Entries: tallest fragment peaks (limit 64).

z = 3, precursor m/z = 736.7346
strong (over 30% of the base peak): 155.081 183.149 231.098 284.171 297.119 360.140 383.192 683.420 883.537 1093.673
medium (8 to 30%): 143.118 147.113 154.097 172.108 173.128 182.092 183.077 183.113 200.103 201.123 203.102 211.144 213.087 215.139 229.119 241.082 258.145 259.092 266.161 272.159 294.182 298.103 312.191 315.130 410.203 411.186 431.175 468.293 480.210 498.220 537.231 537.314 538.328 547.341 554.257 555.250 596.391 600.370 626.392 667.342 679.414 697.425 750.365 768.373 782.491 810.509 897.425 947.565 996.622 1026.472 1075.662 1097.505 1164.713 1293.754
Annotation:
* 147.113 = y(1) +K
* 284.171 = y(2) +H
* 468.293 = y(4) +AL
* 596.391 = y(5) +K
* 683.420 = y(6) +S
* 782.491 = y(7) +V
* 883.537 = y(8) +T
* 996.622 = y(9) +L
* 1093.673 = y(10) +P
* 547.341 = y(10)^2
* 1164.713 = y(11) +A
* 1293.754 = y(12) +E
* 200.103 = b(2) +QA
* 315.130 = b(3) +D
* 266.161 = y(2)-H2O
* 1075.662 = y(10)-H2O
* 182.092 = b(2)-H2O
* 183.077 = b(2)-NH3
* 297.119 = b(3)-H2O
* 298.103 = b(3)-NH3
* 410.203 = b(4)-H2O
* 411.186 = b(4)-NH3
* 498.220 = b(5)-NH3
* 554.257 = b(6)-H2O
* 667.342 = b(7)-H2O
* 897.425 = b(9)-H2O
* 1026.472 = b(10)-H2O
* 1097.505 = b(11)-H2O
* 172.108 = a(2)
* 173.128 = LS-CO internal
* 183.113 = LS-H2O internal
* 183.149 = PL-CO internal
* 201.123 = LS internal
* 203.102 = TE-CO internal
* 211.144 = PL internal
* 213.087 = TE-H2O internal
* 215.139 = IT internal
* 229.119 = DL internal
* 231.098 = TE internal
* 241.082 = EE-H2O internal
* 258.145 = LSG internal
* 259.092 = EE internal
* 272.159 = GIT internal
* 294.182 = PLT-H2O internal
* 312.191 = PLT internal
* 360.140 = TEE internal
* 431.175 = TEEA internal
* 626.392 = PLTVSK internal
Sequence: QADLSGITEEAPLTVSKALHK (prob. 99%)
Elemental formula: C96H162N26O33; Monoisotopic mass: 2207.1798 Da; Explained intensity: 80%; Cleavages seen: 13 of 20; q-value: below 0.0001; Precursor neutral mass: 2207.182 Da; Residues the ladder does not order: Q1-A2, L4-E9, A18-L19

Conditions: The biological source of the sample is Equus caballus. The protease used was trypsin. These are HCD spectra.